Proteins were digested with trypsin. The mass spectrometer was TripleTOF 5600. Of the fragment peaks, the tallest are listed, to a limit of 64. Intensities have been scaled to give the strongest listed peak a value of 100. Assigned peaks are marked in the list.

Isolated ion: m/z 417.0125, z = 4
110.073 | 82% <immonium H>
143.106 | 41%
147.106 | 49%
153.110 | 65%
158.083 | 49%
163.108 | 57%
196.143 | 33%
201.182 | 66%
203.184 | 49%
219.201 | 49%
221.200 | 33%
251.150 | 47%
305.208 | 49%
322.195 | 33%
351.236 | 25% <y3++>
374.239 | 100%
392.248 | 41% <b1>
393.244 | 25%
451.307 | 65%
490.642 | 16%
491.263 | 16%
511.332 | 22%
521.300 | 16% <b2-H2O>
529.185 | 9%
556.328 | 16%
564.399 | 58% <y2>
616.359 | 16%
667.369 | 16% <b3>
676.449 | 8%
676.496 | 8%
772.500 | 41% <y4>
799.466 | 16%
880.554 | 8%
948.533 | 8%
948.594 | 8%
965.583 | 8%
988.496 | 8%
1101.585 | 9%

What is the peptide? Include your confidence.
[iTRAQ8plex]-SFQIIAHLK[iTRAQ8plex] (99%)

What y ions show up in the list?
y2, y3 and y4.

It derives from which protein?
Inhibitor of nuclear factor kappa-B kinase-interacting protein (IKBIP, Q70UQ0), residues 112 to 120.

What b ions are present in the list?
b1 and b3.